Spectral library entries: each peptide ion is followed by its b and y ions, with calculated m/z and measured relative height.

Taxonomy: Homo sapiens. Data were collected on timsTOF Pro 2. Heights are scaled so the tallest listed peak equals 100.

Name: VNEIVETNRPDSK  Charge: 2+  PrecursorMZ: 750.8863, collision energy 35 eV
214.119;25.1 b2 | 234.145;41.2 y2 | 343.161;70.6 b3 | 349.172;22.6 y3 | 446.225;25.4 y4 | 456.245;52.0 b4 | 555.314;39.8 b5 | 602.326;56.2 y5
684.356;14.0 b6 | 716.369;34.8 y6 | 785.404;28.7 b7 | 817.416;49.5 y7 | 946.459;70.6 y8 | 1045.527;100.0 y9 | 1055.548;38.0 b9 | 1158.611;29.4 y10
1267.628;28.0 b11 | 1287.654;19.7 y11 | 1354.660;3.6 b12 | 1401.697;15.4 y12

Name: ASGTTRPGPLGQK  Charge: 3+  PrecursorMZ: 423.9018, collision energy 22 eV
332.193;15.0 y3 | 477.280;27.8 y9(2+) | 498.267;18.7 b11(2+) | 527.804;4.0 y10(2+) | 542.330;15.4 y5 | 556.315;100.0 y11(2+) | 599.831;63.7 y12(2+) | 696.404;16.8 y7
852.505;12.1 y8 | 953.553;4.0 y9

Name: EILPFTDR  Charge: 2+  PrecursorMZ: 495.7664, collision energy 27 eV
243.134;15.9 b2 | 356.218;11.4 b3 | 391.194;12.4 y3 | 538.262;21.0 y4 | 635.315;100.0 y5 | 748.399;40.6 y6

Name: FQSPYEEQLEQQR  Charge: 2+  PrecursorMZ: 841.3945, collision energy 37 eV
276.134;87.6 b2 | 303.178;73.0 y2 | 363.166;51.7 b3 | 431.236;83.2 y3 | 460.219;29.2 b4 | 560.279;27.0 y4 | 673.363;54.0 y5 | 752.325;70.8 b6
801.421;54.0 y6 | 930.464;69.7 y7 | 1009.426;57.3 b8 | 1059.506;100.0 y8 | 1222.570;65.2 y9 | 1251.553;27.0 b10 | 1319.623;11.2 y10 | 1406.655;12.4 y11
1507.670;14.6 b12